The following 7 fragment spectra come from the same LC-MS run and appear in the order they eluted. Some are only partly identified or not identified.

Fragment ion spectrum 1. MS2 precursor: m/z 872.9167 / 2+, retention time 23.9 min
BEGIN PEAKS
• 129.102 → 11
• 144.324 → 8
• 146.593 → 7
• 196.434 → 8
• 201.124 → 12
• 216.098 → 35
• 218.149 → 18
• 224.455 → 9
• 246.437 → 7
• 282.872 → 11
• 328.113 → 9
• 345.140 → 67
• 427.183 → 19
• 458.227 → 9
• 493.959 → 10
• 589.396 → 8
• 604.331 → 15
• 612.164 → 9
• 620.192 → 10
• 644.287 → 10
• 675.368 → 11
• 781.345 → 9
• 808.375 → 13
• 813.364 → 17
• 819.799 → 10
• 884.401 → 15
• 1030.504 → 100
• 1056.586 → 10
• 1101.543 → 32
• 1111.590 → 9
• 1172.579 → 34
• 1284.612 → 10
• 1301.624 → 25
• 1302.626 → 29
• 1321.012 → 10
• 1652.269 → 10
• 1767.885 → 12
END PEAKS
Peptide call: KDDVDAVSSITTNHDK
Posterior probability: 0.70
Lower-ranked matches: something else, 0.30
Fragment annotation:
BEGIN PEAKS
• 129.102 → 11 <y1-H2O>
• 144.324 → 8 <unassigned>
• 146.593 → 7 <unassigned>
• 196.434 → 8 <unassigned>
• 201.124 → 12 <unassigned>
• 216.098 → 35 <unassigned>
• 218.149 → 18 <unassigned>
• 224.455 → 9 <unassigned>
• 246.437 → 7 <unassigned>
• 282.872 → 11 <unassigned>
• 328.113 → 9 <unassigned>
• 345.140 → 67 <unassigned>
• 427.183 → 19 <unassigned>
• 458.227 → 9 <b4>
• 493.959 → 10 <unassigned>
• 589.396 → 8 <unassigned>
• 604.331 → 15 <unassigned>
• 612.164 → 9 <unassigned>
• 620.192 → 10 <unassigned>
• 644.287 → 10 <b6>
• 675.368 → 11 <unassigned>
• 781.345 → 9 <unassigned>
• 808.375 → 13 <unassigned>
• 813.364 → 17 <b8-NH3>
• 819.799 → 10 <unassigned>
• 884.401 → 15 <unassigned>
• 1030.504 → 100 <b10>
• 1056.586 → 10 <unassigned>
• 1101.543 → 32 <y10>
• 1111.590 → 9 <unassigned>
• 1172.579 → 34 <y11>
• 1284.612 → 10 <unassigned>
• 1301.624 → 25 <unassigned>
• 1302.626 → 29 <unassigned>
• 1321.012 → 10 <unassigned>
• 1652.269 → 10 <unassigned>
• 1767.885 → 12 <unassigned>
END PEAKS

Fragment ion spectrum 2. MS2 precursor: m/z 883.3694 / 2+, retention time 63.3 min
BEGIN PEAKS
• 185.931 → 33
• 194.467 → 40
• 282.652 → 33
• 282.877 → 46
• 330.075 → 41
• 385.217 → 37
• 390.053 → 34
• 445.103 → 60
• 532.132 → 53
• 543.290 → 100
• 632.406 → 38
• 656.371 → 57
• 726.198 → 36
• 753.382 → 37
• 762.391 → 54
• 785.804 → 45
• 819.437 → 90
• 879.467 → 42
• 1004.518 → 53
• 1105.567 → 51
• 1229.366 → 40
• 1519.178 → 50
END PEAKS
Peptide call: C(+39.99)ADDSETANYISAHTK
Posterior probability: 0.70
Lower-ranked matches: something else, 0.30
Fragment annotation:
BEGIN PEAKS
• 185.931 → 33 <unassigned>
• 194.467 → 40 <unassigned>
• 282.652 → 33 <unassigned>
• 282.877 → 46 <unassigned>
• 330.075 → 41 <b3>
• 385.217 → 37 <y3>
• 390.053 → 34 <unassigned>
• 445.103 → 60 <b4>
• 532.132 → 53 <b5>
• 543.290 → 100 <y5>
• 632.406 → 38 <unassigned>
• 656.371 → 57 <y6>
• 726.198 → 36 <unassigned>
• 753.382 → 37 <unassigned>
• 762.391 → 54 <unassigned>
• 785.804 → 45 <unassigned>
• 819.437 → 90 <y7>
• 879.467 → 42 <unassigned>
• 1004.518 → 53 <y9>
• 1105.567 → 51 <y10>
• 1229.366 → 40 <unassigned>
• 1519.178 → 50 <unassigned>
END PEAKS

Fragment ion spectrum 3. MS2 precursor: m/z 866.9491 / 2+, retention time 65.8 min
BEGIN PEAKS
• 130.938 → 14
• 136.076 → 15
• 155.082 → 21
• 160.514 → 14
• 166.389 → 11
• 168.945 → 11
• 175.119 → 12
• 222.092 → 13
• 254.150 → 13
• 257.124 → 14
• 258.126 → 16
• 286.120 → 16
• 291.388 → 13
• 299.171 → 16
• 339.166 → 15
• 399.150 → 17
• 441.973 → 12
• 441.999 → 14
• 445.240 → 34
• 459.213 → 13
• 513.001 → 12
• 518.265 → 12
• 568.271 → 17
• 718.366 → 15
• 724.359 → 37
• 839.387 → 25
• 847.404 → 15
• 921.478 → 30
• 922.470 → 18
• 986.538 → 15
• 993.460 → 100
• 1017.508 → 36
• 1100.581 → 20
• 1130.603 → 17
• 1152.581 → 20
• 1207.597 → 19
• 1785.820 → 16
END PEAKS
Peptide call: AVQQVTLPGN(+0.98)GVGYSNK
Posterior probability: 0.90
PTMs: deamidation on N10
Monoisotopic mass: 1731.8792 Da
Error: +2.6 ppm
Intensity explained: 31%
Fragment annotation:
BEGIN PEAKS
• 130.938 → 14 <unassigned>
• 136.076 → 15 <imm(Y)>
• 155.082 → 21 <unassigned>
• 160.514 → 14 <unassigned>
• 166.389 → 11 <unassigned>
• 168.945 → 11 <unassigned>
• 175.119 → 12 <unassigned>
• 222.092 → 13 <unassigned>
• 254.150 → 13 <unassigned>
• 257.124 → 14 <unassigned>
• 258.126 → 16 <unassigned>
• 286.120 → 16 <unassigned>
• 291.388 → 13 <unassigned>
• 299.171 → 16 <b3>
• 339.166 → 15 <unassigned>
• 399.150 → 17 <unassigned>
• 441.973 → 12 <unassigned>
• 441.999 → 14 <unassigned>
• 445.240 → 34 <unassigned>
• 459.213 → 13 <unassigned>
• 513.001 → 12 <unassigned>
• 518.265 → 12 <unassigned>
• 568.271 → 17 <y5>
• 718.366 → 15 <unassigned>
• 724.359 → 37 <y7>
• 839.387 → 25 <y8>
• 847.404 → 15 <unassigned>
• 921.478 → 30 <unassigned>
• 922.470 → 18 <unassigned>
• 986.538 → 15 <unassigned>
• 993.460 → 100 <y10>
• 1017.508 → 36 <unassigned>
• 1100.581 → 20 <unassigned>
• 1130.603 → 17 <unassigned>
• 1152.581 → 20 <unassigned>
• 1207.597 → 19 <y12>
• 1785.820 → 16 <unassigned>
END PEAKS

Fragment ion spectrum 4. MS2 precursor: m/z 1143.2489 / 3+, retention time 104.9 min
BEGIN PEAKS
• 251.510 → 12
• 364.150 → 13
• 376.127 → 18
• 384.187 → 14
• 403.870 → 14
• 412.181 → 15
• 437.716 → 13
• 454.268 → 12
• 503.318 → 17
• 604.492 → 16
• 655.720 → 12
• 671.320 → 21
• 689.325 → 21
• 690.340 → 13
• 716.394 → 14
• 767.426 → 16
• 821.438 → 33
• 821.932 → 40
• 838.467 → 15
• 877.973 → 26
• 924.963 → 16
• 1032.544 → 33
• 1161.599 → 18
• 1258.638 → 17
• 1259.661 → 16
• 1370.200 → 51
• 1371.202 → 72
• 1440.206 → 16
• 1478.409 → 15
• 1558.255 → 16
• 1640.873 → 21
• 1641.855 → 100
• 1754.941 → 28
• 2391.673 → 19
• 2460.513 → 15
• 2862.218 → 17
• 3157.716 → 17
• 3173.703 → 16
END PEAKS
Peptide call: SLIGC(+57.02)GTPQGETSANTVLPN(+0.98)GLVQGHAYTVTGVK
Posterior probability: 0.55
Lower-ranked matches: something else, 0.45
Fragment annotation:
BEGIN PEAKS
• 251.510 → 12 <unassigned>
• 364.150 → 13 <unassigned>
• 376.127 → 18 <int. GC(+57.02)GT>
• 384.187 → 14 <int. GTPQ>
• 403.870 → 14 <unassigned>
• 412.181 → 15 <int. PQGE>
• 437.716 → 13 <unassigned>
• 454.268 → 12 <unassigned>
• 503.318 → 17 <y5>
• 604.492 → 16 <unassigned>
• 655.720 → 12 <unassigned>
• 671.320 → 21 <b7-H2O>
• 689.325 → 21 <b7>
• 690.340 → 13 <unassigned>
• 716.394 → 14 <unassigned>
• 767.426 → 16 <y7>
• 821.438 → 33 <y16 2+>
• 821.932 → 40 <unassigned>
• 838.467 → 15 <y8>
• 877.973 → 26 <y17 2+>
• 924.963 → 16 <unassigned>
• 1032.544 → 33 <y10>
• 1161.599 → 18 <unassigned>
• 1258.638 → 17 <unassigned>
• 1259.661 → 16 <y12>
• 1370.200 → 51 <y27 2+>
• 1371.202 → 72 <unassigned>
• 1440.206 → 16 <unassigned>
• 1478.409 → 15 <unassigned>
• 1558.255 → 16 <unassigned>
• 1640.873 → 21 <unassigned>
• 1641.855 → 100 <y16>
• 1754.941 → 28 <y17>
• 2391.673 → 19 <unassigned>
• 2460.513 → 15 <unassigned>
• 2862.218 → 17 <unassigned>
• 3157.716 → 17 <unassigned>
• 3173.703 → 16 <unassigned>
END PEAKS

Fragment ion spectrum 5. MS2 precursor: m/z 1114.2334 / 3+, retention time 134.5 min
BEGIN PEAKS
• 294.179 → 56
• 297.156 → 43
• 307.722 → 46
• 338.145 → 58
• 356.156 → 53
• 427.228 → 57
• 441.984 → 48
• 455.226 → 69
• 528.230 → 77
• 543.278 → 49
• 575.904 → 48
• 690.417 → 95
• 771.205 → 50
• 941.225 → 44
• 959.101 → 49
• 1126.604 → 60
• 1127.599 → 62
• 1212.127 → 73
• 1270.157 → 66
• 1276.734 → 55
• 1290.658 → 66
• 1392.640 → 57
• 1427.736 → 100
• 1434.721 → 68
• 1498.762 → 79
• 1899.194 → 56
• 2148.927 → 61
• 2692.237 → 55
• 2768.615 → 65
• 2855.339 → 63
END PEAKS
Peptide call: GTGGTVTDLDGDGQLDLLLAHGESAQQPISVFK with an M+1 precursor
Posterior probability: 0.60
Lower-ranked matches: something else, 0.40
Fragment annotation:
BEGIN PEAKS
• 294.179 → 56 <y2>
• 297.156 → 43 <unassigned>
• 307.722 → 46 <unassigned>
• 338.145 → 58 <unassigned>
• 356.156 → 53 <b5-H2O>
• 427.228 → 57 <unassigned>
• 441.984 → 48 <unassigned>
• 455.226 → 69 <b6-H2O>
• 528.230 → 77 <unassigned>
• 543.278 → 49 <unassigned>
• 575.904 → 48 <unassigned>
• 690.417 → 95 <y6>
• 771.205 → 50 <unassigned>
• 941.225 → 44 <unassigned>
• 959.101 → 49 <unassigned>
• 1126.604 → 60 <unassigned>
• 1127.599 → 62 <unassigned>
• 1212.127 → 73 <y23 2+>
• 1270.157 → 66 <unassigned>
• 1276.734 → 55 <unassigned>
• 1290.658 → 66 <y12>
• 1392.640 → 57 <unassigned>
• 1427.736 → 100 <y13>
• 1434.721 → 68 <unassigned>
• 1498.762 → 79 <y14>
• 1899.194 → 56 <unassigned>
• 2148.927 → 61 <unassigned>
• 2692.237 → 55 <unassigned>
• 2768.615 → 65 <unassigned>
• 2855.339 → 63 <unassigned>
END PEAKS

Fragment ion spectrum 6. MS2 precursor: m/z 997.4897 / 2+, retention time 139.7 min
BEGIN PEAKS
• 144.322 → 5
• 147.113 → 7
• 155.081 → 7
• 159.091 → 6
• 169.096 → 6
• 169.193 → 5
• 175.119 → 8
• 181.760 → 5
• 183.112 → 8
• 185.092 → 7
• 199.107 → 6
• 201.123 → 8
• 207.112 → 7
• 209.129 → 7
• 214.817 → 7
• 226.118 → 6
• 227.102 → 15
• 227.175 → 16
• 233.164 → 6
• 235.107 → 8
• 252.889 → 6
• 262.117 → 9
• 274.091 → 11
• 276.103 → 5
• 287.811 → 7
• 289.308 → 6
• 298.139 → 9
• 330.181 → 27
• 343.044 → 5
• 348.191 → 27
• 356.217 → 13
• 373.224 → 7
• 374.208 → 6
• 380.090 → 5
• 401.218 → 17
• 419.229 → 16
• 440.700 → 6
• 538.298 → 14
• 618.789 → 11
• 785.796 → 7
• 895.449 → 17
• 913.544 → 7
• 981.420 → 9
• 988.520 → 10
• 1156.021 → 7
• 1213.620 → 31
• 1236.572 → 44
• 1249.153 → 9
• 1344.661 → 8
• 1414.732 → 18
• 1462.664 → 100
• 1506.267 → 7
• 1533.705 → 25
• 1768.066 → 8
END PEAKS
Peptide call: LSFLAPEPEDLEDLYSR
Posterior probability: 0.99
PTMs: none
Monoisotopic mass: 1992.9680 Da
Error: -1.6 ppm
Intensity explained: 53%
Fragment annotation:
BEGIN PEAKS
• 144.322 → 5 <unassigned>
• 147.113 → 7 <unassigned>
• 155.081 → 7 <unassigned>
• 159.091 → 6 <unassigned>
• 169.096 → 6 <int. AP>
• 169.193 → 5 <unassigned>
• 175.119 → 8 <y1>
• 181.760 → 5 <unassigned>
• 183.112 → 8 <b2-H2O>
• 185.092 → 7 <unassigned>
• 199.107 → 6 <int. PE-CO>
• 201.123 → 8 <b2>
• 207.112 → 7 <int. SF-CO>
• 209.129 → 7 <unassigned>
• 214.817 → 7 <unassigned>
• 226.118 → 6 <unassigned>
• 227.102 → 15 <int. PE>
• 227.175 → 16 <unassigned>
• 233.164 → 6 <unassigned>
• 235.107 → 8 <int. SF>
• 252.889 → 6 <unassigned>
• 262.117 → 9 <unassigned>
• 274.091 → 11 <unassigned>
• 276.103 → 5 <unassigned>
• 287.811 → 7 <unassigned>
• 289.308 → 6 <unassigned>
• 298.139 → 9 <int. APE>
• 330.181 → 27 <b3-H2O>
• 343.044 → 5 <unassigned>
• 348.191 → 27 <b3>
• 356.217 → 13 <unassigned>
• 373.224 → 7 <unassigned>
• 374.208 → 6 <unassigned>
• 380.090 → 5 <unassigned>
• 401.218 → 17 <unassigned>
• 419.229 → 16 <int. SFLA>
• 440.700 → 6 <unassigned>
• 538.298 → 14 <y4>
• 618.789 → 11 <y10 2+>
• 785.796 → 7 <unassigned>
• 895.449 → 17 <y7>
• 913.544 → 7 <unassigned>
• 981.420 → 9 <unassigned>
• 988.520 → 10 <unassigned>
• 1156.021 → 7 <unassigned>
• 1213.620 → 31 <unassigned>
• 1236.572 → 44 <y10>
• 1249.153 → 9 <unassigned>
• 1344.661 → 8 <unassigned>
• 1414.732 → 18 <unassigned>
• 1462.664 → 100 <y12>
• 1506.267 → 7 <unassigned>
• 1533.705 → 25 <y13>
• 1768.066 → 8 <unassigned>
END PEAKS

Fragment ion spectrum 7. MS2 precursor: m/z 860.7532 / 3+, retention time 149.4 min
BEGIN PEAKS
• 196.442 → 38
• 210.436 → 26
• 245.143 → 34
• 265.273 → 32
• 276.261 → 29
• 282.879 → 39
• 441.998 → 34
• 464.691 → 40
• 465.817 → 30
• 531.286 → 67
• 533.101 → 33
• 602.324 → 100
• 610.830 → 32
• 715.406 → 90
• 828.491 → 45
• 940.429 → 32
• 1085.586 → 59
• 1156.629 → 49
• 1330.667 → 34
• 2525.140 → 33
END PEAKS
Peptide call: PNM(+15.99)SDLGQSLYAMAEQLIALENR
Posterior probability: 0.50
Lower-ranked matches: PNMSDLGQSLYAM(+15.99)AEQLIALENR, 0.35; something else, 0.15
The peaks do not settle the modification site.
Fragment annotation for the leading candidate:
BEGIN PEAKS
• 196.442 → 38 <unassigned>
• 210.436 → 26 <unassigned>
• 245.143 → 34 <unassigned>
• 265.273 → 32 <unassigned>
• 276.261 → 29 <unassigned>
• 282.879 → 39 <unassigned>
• 441.998 → 34 <unassigned>
• 464.691 → 40 <unassigned>
• 465.817 → 30 <unassigned>
• 531.286 → 67 <y4>
• 533.101 → 33 <unassigned>
• 602.324 → 100 <y5>
• 610.830 → 32 <unassigned>
• 715.406 → 90 <y6>
• 828.491 → 45 <y7>
• 940.429 → 32 <unassigned>
• 1085.586 → 59 <y9>
• 1156.629 → 49 <y10>
• 1330.667 → 34 <unassigned>
• 2525.140 → 33 <unassigned>
END PEAKS

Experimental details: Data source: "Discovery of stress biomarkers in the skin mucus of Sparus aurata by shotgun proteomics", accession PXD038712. The material is from Sparus aurata. Sample details: material: skin mucus; treatment: hypoxia. The protease used was trypsin. MS/MS acquired on Q Exactive.